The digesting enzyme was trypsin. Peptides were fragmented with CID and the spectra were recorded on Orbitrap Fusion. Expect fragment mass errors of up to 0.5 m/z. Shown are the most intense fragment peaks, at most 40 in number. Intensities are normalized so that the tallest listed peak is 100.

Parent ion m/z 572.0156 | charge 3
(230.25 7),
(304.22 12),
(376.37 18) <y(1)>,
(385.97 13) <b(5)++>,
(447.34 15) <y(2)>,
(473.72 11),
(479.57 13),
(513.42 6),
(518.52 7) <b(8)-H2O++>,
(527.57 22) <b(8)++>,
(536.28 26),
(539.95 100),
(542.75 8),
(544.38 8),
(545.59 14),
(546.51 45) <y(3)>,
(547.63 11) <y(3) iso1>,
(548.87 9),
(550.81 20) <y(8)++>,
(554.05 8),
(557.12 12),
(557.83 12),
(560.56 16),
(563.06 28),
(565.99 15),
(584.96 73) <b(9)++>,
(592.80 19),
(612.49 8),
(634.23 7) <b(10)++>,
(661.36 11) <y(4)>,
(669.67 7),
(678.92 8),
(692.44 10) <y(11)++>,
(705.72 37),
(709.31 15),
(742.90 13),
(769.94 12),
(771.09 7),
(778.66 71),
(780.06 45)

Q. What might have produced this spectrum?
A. [TMT6plex]-TLGIRGPEDVAK[TMT6plex]
Confidence: confident

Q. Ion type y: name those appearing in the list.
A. y1, y2, y3, y4, y8 and y11.

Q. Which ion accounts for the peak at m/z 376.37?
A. Assignment for m/z 376.37: y(1), i.e. the last residue (K), charge 1+.

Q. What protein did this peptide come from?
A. Isoleucine--tRNA ligase, cytoplasmic (IARS1, P41252), residues 99 to 110.